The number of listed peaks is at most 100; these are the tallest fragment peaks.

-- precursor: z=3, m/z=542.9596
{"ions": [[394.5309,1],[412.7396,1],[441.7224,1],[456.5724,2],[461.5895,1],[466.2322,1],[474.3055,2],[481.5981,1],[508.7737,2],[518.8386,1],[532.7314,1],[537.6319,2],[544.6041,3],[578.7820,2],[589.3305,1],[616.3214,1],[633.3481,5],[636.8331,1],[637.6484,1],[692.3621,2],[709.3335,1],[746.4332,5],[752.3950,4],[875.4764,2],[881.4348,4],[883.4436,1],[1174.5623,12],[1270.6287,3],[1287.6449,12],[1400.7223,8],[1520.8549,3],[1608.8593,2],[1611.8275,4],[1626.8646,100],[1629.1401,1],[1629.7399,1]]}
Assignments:
| m/z | ion |
|---|---|
| 474.31 | y3 +K[+58.0055]LR |
| 589.33 | y4 +D |
| 752.40 | y5 +Y |
| 881.43 | y6 +E |
| 633.35 | b5 |
| 746.43 | b6 +I |
| 875.48 | b7 +E |
| 616.32 | b5-NH3 |
| 1626.86 | precursor |
Best candidate: HRPELIEYDK[+58.0055]LR
Match confidence: 40%
Other candidates: none of these (confidence 60%)
Precursor neutral mass: 1625.857 Da

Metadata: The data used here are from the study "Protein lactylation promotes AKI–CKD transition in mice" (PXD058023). Source organism: Mus musculus. The sample was digested using trypsin. The peptides were measured on timsTOF Pro. Processing: isotope clusters collapsed and converted to charge 1; other peaks left as measured.